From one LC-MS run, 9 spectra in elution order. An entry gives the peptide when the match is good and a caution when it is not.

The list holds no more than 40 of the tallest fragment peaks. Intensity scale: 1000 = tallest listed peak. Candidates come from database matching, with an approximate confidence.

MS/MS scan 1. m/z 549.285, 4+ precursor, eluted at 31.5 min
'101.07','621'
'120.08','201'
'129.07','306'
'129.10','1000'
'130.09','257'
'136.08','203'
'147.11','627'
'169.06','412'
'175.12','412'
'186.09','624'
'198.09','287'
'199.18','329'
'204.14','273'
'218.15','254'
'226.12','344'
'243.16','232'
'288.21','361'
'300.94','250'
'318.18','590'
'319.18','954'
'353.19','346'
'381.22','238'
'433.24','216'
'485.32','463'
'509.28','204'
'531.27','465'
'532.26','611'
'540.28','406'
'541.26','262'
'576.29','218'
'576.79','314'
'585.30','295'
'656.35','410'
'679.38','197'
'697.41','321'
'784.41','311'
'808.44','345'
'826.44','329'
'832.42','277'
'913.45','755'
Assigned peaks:
- y1, 147.11
- b4^2, 226.12
- y8-NH3, 826.44
- b10^2, 576.79
- a2, 198.09
- y1-NH3, 130.09
- y5^2, 243.16
Putative peptide: (-17.03)-QNKPSKEELDQAQETPAGIK
Confidence in the match: uncertain

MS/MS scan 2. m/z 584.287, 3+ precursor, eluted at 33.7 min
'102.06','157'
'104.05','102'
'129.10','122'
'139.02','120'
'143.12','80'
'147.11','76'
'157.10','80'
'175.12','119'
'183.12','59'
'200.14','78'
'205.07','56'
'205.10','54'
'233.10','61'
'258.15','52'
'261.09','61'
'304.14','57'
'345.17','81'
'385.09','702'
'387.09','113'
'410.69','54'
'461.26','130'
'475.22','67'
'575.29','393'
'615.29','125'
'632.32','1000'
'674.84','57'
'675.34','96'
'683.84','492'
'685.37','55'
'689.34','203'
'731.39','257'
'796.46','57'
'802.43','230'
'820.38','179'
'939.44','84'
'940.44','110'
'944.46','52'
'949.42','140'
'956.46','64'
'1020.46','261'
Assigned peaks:
- y6, 632.32
- b5, 575.29
- b9, 1020.46
- y7, 731.39
- y8, 802.43
- b6, 689.34
- b7, 820.38
- E immonium, 102.06
- b8, 949.42
- y4, 461.26
- y6-NH3, 615.29
- internal-VG-CO, 129.10
- y1, 175.12
- M immonium, 104.05
- b6^2, 345.17
- internal-VG, 157.10
- b8^2, 475.22
- b9-CH4SO, 956.46
- internal-ME, 261.09
- internal-ME-CO, 233.10
- b7^2, 410.69
Putative peptide: KGEM(+15.99)INMEAVGNGQTR
Confidence in the match: secure
Mods: oxidation on M4
Organism: Leuconostoc gelidum
Residues the ladder does not order: K1-I5, G11-N12, G13-T15

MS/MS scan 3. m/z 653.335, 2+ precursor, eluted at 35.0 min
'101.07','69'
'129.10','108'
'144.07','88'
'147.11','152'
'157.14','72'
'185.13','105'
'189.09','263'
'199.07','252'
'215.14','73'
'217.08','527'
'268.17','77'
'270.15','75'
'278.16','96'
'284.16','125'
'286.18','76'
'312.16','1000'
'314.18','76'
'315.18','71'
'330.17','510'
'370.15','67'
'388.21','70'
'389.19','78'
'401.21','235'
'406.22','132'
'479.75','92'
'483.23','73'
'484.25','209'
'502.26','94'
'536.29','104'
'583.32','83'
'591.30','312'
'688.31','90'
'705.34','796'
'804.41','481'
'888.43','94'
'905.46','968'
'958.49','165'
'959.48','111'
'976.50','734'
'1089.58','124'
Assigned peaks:
- b3-H2O, 312.16
- y8, 905.46
- y6, 705.34
- y9, 976.50
- b2, 217.08
- b3, 330.17
- y7, 804.41
- y5, 591.30
- a2, 189.09
- b2-H2O, 199.07
- b4, 401.21
- b5-H2O, 484.25
- y9-H2O, 958.49
- y1, 147.11
- y3, 406.22
- y10, 1089.58
- y9-NH3, 959.48
- y1-H2O, 129.10
- internal-LA, 185.13
- y10-H2O^2, 536.29
- y2, 278.16
- b5, 502.26
- y8-NH3, 888.43
- y9-H2O^2, 479.75
- y6-NH3, 688.31
- b6-H2O, 583.32
- y3-NH3, 389.19
- internal-TLA-H2O, 268.17
- internal-TLA, 286.18
- internal-TL, 215.14
- internal-LA-CO, 157.14
- y3-H2O, 388.21
- Q immonium, 101.07
Putative peptide: DTLATVNGQQMK
Confidence in the match: secure
Mods: none
Organism: Leuconostoc gelidum
Residues the ladder does not order: D1-T2, G8-Q9

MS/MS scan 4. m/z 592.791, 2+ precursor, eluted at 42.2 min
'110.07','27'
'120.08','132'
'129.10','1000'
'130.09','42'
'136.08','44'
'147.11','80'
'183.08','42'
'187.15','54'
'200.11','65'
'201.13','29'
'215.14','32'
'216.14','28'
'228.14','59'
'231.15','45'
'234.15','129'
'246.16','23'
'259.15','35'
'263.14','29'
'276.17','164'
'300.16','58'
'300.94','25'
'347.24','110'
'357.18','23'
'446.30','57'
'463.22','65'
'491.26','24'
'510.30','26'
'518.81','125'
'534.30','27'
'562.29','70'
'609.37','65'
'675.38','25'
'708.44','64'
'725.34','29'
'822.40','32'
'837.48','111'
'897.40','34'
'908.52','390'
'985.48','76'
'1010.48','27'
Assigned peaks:
- y1, 147.11
- y8, 985.48
- b2, 200.11
- Y immonium, 136.08
- b2-NH3, 183.08
- y1-NH3, 130.09
- y7, 822.40
Putative peptide: AQYSSDWSLK
Confidence in the match: probable
Mods: none
Residues the ladder does not order: A1-Q2, S4-L9

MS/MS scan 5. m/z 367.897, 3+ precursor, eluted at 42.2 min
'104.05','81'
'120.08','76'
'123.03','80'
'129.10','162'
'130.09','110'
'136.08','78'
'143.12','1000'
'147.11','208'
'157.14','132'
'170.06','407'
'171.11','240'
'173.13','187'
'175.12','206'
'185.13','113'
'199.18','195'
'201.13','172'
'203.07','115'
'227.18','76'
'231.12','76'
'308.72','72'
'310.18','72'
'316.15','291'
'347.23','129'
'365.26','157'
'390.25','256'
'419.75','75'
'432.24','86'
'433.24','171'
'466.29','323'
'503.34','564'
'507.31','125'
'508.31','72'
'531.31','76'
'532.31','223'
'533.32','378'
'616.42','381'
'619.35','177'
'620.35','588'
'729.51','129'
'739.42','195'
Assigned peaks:
- a2, 143.12
- y4, 503.34
- y5, 616.42
- y8^2, 466.29
- internal-SDL, 316.15
- y3, 390.25
- b2, 171.11
- y1, 175.12
- internal-LL-CO, 199.18
- internal-LS-CO, 173.13
- internal-LS, 201.13
- y6^2, 365.26
- y6, 729.51
- y9-NH3^2, 507.31
- internal-SD, 203.07
- internal-LL, 227.18
- y5^2, 308.72
Putative peptide: AVSDLLLSKR
Confidence in the match: secure
Mods: none
Organism: Leuconostoc gelidum
Residues the ladder does not order: A1-V2, S3-D4, S8-K9

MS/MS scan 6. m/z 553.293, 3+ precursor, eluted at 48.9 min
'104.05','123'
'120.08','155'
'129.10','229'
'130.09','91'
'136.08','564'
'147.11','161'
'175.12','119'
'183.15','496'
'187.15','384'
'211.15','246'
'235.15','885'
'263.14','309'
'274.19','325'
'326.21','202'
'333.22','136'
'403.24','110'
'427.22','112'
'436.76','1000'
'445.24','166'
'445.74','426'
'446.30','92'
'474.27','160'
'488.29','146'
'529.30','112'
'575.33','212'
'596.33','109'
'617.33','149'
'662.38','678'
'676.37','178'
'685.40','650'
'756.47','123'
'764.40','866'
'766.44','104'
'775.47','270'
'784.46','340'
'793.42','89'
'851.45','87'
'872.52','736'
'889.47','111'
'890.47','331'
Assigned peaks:
- y5, 575.33
- y6, 676.37
- y4, 474.27
- M immonium, 104.05
- y1, 175.12
- y3, 403.24
- b5, 596.33
- b8, 851.45
Putative peptide: MIHLTPSAMTTAIDR
Confidence in the match: probable
Mods: none
Residues the ladder does not order: M1-T5, P6-A8, I13-D14
Apparently also in the isolation window: KIAESVGVPLSEISVK, 3+, precursor 552.66. Ions: y1 147.11, y3 333.22, y4 446.30, b5 529.30, y6 662.38, b7 685.40, y7 775.47, b8 784.46, y8 872.52

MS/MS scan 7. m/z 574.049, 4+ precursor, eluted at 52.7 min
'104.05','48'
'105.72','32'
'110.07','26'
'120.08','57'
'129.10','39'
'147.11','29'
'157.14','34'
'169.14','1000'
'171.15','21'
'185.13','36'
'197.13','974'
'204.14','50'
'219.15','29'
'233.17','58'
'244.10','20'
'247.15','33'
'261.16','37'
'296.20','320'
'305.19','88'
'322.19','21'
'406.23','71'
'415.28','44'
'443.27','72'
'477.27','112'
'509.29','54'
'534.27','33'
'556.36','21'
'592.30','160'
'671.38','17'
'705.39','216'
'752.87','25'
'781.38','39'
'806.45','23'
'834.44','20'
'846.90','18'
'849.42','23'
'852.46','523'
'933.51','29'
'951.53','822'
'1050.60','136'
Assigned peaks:
- a2, 233.17
- F immonium, 120.08
- y5, 509.29
- M immonium, 104.05
- y14^2, 781.38
- y1-H2O, 129.10
- b2, 261.16
- y1, 147.11
- H immonium, 110.07
- y13^2, 752.87
- y15^2, 846.90
Putative peptide: FIIAGVMGPNEFHEEIPGAHK
Confidence in the match: probable
Mods: none
Residues the ladder does not order: F1-I2, I3-V6, P9-I16, P17-H20

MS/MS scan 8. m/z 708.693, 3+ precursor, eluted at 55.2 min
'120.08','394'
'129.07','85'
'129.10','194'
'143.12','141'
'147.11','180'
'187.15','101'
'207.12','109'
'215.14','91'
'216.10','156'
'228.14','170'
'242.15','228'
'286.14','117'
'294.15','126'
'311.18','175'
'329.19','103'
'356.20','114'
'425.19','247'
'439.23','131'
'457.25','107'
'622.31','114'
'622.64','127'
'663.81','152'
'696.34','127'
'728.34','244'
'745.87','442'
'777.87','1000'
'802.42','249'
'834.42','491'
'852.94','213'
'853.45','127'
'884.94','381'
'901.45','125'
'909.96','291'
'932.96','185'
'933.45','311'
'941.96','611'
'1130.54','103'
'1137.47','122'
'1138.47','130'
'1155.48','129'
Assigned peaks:
- y13^2, 777.87
- y16^2, 941.96
- y14^2, 834.42
- y13-CH4SO^2, 745.87
- y15^2, 884.94
- y16-NH3^2, 933.45
- y16-CH4SO^2, 909.96
- y14-CH4SO^2, 802.42
- y3, 425.19
- y12^2, 728.34
- b3, 242.15
- y15-CH4SO^2, 852.94
- y1-H2O, 129.10
- y16-H2O^2, 932.96
- y1, 147.11
- internal-INT-H2O, 311.18
- internal-IN, 228.14
- internal-NT, 216.10
- y11^2, 663.81
- b5-H2O, 439.23
- y12-CH4SO^2, 696.34
- y2, 294.15
- b4, 356.20
- b5, 457.25
- internal-INT, 329.19
- internal-TI-CO, 187.15
- internal-TI, 215.14
- b2, 129.07
Putative peptide: AGINTIVELTDRTEADMM(+15.99)K
Confidence in the match: probable
Lower-ranked matches: AGINTIVELTDRTEADM(+15.99)MK [outside chance]
Positional isomers that this scan does not fully resolve.
Mods: oxidation on M18
Organism: Leuconostoc gelidum
Residues the ladder does not order: A1-G2, L9-D16

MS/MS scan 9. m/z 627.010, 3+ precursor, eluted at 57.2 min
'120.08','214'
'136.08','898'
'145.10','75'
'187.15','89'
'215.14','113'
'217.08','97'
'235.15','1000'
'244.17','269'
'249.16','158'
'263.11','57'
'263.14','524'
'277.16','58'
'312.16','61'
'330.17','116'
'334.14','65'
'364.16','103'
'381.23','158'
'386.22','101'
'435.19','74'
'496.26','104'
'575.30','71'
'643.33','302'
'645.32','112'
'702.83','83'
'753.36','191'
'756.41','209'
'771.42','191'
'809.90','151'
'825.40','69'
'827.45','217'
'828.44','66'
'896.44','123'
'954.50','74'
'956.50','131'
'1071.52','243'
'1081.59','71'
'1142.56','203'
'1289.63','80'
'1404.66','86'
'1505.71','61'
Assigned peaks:
- y6, 771.42
- b8, 896.44
- b9-H2O^2, 496.26
- y6^2, 386.22
- y4, 575.30
- b7, 825.40
Putative peptide: DMHITNIAIVPVWQNK
Confidence in the match: probable
Mods: none
Residues the ladder does not order: D1-I7, I9-V10, P11-V12, W13-K16
Apparently also in the isolation window: VYITDFADEALFDHPK, 3+, precursor 627.65. Ions: y2 244.17, b2 263.14, y3 381.23, y5 643.33, y6 756.41, y7 827.45, y8 956.50, y9 1071.52, y10 1142.56, y11 1289.63, y12 1404.66, y13 1505.71

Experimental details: Protease: trypsin. Fragment spectra were generated by HCD and measured on Q Exactive HF-X.